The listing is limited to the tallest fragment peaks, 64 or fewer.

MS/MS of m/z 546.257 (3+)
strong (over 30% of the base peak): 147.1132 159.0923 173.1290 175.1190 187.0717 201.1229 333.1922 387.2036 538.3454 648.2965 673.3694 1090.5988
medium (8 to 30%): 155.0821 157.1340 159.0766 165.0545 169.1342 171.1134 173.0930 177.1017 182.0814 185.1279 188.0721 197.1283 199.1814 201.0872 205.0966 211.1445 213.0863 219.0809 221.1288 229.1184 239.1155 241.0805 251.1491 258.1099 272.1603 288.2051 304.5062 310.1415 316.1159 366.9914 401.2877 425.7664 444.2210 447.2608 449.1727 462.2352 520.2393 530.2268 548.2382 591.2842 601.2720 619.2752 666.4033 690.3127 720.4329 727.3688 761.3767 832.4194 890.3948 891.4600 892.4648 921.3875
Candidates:
1. M[Oxidation]ATEVAADALGEEWK [0.99]
PTMs: oxidation on M1
Elemental formula: C70H109N17O26S
Calculated monoisotopic mass: 1635.7450 Da
Share of listed intensity explained: 35%
Cleavages seen: 12 of 14
Source protein: Small ribosomal subunit protein eS6 (RPS6, P62753)
Neutral mass: 1635.749 Da
Ions assigned: y1 at 147.1132 | b2-64 at 155.0821 | Imm-W at 159.0923 | b2 at 219.0809 | internal-AAD at 258.1099 | internal-GEE at 316.1159 | y2 at 333.1922 | y3-18 at 444.2210 | b4 at 449.1727 | y3 at 462.2352 | b5-18 at 530.2268 | b5 at 548.2382 | y4 at 591.2842 | b6-18 at 601.2720 | b6 at 619.2752 | y5 at 648.2965 | b7 at 690.3127 | y6 at 761.3767 | y7 at 832.4194

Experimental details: Organism: Homo sapiens. Experimental condition: material: cells; extract: streptavidin pull-down of biotinylated proteins. The proteins were cleaved with trypsin. The instrument used was Q Exactive HF. Fragments with a clear isotope pattern were recalculated as singly charged ions.